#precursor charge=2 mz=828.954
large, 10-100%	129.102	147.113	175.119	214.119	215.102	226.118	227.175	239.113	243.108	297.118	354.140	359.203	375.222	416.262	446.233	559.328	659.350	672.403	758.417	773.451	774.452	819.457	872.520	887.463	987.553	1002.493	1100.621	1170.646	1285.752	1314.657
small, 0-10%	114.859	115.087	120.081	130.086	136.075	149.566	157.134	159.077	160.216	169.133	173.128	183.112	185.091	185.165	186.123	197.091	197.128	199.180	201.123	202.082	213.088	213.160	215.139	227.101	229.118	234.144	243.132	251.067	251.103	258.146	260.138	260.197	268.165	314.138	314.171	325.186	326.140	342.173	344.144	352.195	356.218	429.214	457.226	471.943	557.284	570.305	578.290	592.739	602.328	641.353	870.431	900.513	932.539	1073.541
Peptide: GAGGQGKLDVTILSPSR isolated at M+1 (prob. 0.75); GAGGQ[+0.9840]GKLDVTILSPSR (prob. 0.10)
Protein's organism: Homo sapiens | Neutral mass: 1655.893 Da (M+1 peak)
Fragment assignments (first sequence): 175.12 (y1), 243.11 (b4), 342.17 (y3-NH3), 354.14 (b5-NH3), 359.20 (y3), 429.21 (y4-NH3), 446.23 (y4), 672.40 (y6), 773.45 (y7), 774.45 (y7 iso1), 819.46 (precursor-H2O++), 872.52 (y8), 987.55 (y9), 1100.62 (y10), 1285.75 (y12)

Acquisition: Origin (species): Homo sapiens. The peptides come from proteins digested with trypsin. Precursors were fragmented using HCD.